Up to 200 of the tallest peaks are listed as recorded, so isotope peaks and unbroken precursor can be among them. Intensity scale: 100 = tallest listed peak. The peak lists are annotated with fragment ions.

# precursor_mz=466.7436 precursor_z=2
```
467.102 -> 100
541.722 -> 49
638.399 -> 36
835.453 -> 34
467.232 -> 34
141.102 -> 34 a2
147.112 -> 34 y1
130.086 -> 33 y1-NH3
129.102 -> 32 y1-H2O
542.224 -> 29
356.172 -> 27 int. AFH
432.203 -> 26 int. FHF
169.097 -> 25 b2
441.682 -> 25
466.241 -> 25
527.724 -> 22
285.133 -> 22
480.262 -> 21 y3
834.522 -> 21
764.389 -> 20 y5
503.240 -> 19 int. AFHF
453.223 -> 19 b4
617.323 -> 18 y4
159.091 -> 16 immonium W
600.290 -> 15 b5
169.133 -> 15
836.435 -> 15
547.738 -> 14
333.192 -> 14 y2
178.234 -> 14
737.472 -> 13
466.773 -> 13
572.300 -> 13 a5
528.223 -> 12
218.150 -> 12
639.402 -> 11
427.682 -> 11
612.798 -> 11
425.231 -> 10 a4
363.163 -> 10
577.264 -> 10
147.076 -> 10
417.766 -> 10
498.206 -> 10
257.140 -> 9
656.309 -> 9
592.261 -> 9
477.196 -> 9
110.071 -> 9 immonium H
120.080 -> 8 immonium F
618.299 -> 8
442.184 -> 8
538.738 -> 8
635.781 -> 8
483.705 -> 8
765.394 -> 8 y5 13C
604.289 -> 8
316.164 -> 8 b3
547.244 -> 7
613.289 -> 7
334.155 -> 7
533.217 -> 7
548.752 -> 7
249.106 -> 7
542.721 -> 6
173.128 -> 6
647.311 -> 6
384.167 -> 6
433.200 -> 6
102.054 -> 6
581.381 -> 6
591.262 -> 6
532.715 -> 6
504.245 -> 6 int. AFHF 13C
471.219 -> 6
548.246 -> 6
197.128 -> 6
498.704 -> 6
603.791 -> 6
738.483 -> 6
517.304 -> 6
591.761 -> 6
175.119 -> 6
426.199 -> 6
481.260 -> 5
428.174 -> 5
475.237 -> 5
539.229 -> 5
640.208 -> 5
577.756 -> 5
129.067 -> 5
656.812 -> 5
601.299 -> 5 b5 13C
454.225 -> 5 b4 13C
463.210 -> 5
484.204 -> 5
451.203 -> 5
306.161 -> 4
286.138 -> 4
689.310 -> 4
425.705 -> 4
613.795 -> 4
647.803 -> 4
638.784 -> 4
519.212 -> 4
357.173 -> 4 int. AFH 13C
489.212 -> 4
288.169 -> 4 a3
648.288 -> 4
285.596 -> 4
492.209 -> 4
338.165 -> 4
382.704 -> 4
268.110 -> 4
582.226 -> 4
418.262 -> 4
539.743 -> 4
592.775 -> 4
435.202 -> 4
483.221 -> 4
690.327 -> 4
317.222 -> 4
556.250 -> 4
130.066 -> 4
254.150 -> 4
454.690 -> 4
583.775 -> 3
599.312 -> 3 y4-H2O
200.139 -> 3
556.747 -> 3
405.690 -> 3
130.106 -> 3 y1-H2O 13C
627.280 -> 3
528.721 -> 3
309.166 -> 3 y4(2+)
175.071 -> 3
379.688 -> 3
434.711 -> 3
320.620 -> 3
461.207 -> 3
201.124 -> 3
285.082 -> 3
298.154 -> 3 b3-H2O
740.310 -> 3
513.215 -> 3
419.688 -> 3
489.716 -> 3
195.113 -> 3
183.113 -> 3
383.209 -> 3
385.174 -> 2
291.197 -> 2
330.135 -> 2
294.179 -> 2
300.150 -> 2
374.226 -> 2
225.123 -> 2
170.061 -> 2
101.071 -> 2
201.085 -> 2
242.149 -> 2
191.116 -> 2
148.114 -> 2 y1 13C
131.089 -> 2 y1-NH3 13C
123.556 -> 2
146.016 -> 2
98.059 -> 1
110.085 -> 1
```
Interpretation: PAFHFWK (0.95)
Mods: none
Calculated monoisotopic mass: 931.4705 Da
Precursor mass error: +2.3 ppm
Backbone bonds with an ion: 5 of 6
Protein: Uncharacterized protein (I4F81_004241, A0ACC3BUM6)
Measured neutral mass: 931.473 Da

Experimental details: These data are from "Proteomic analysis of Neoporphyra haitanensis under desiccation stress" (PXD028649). This sample is of Pyropia haitanensis origin. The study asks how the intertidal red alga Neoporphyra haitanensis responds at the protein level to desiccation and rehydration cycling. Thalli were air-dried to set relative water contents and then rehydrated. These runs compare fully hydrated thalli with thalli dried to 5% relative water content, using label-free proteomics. Conditions of this sample: material: thalli; treatment: desiccation to 5% relative water content. Proteolysis was carried out with trypsin. MS instrument: Orbitrap Fusion Lumos | fragmentation: HCD.